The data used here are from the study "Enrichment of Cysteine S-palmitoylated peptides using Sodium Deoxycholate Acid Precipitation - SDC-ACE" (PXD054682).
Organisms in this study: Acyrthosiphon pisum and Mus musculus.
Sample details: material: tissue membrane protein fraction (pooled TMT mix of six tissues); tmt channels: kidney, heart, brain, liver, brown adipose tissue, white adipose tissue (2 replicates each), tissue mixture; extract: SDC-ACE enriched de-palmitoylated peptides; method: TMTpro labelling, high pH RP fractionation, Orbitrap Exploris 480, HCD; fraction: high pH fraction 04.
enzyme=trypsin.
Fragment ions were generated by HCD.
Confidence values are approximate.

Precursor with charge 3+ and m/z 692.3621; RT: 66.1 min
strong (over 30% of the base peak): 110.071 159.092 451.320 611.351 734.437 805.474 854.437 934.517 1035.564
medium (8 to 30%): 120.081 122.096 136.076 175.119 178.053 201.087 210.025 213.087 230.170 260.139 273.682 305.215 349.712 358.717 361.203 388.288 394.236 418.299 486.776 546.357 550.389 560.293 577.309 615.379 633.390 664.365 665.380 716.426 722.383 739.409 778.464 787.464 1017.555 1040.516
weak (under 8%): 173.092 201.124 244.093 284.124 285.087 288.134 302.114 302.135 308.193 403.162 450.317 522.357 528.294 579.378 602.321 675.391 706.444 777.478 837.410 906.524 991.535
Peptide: [TMTpro]-LQSTAETWDQC[Carbamidomethyl]K[TMTpro]
Confidence in the match: high, 99%
Runners-up: n/a
Modified residues: a TMTpro tag on the N-terminus, carbamidomethylation on C11 and a TMTpro tag on K12
Molecular formula: C77[13C]14H145N19[15N]4O29S
Theoretical neutral mass: 2074.0650 Da
Precursor error: -0.3 ppm
Backbone bonds with an ion: 11 of 11
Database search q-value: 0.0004
Order taken from the database: none
Explained peaks:
imm. W: 159.092
int TA: 173.092
int AE: 201.087
int DQ: 244.093
int TW-28: 260.139
int TAE-18: 284.124
int TW: 288.134
int WD: 302.114
int TAE: 302.135
cleaved tag: 305.215
int TWD: 403.162
b1: 418.299
y1: 451.320
b2: 546.357
y2: 611.351
b3-18: 615.379
b3: 633.390
a4: 706.444
b4-18: 716.426
y3-17: 722.383
b4: 734.437
y3: 739.409
a5: 777.478
b5-18: 787.464
b5: 805.474
y4-17: 837.410
y4: 854.437
a6: 906.524
b6: 934.517
b7-18: 1017.555
b7: 1035.564
y5: 1040.516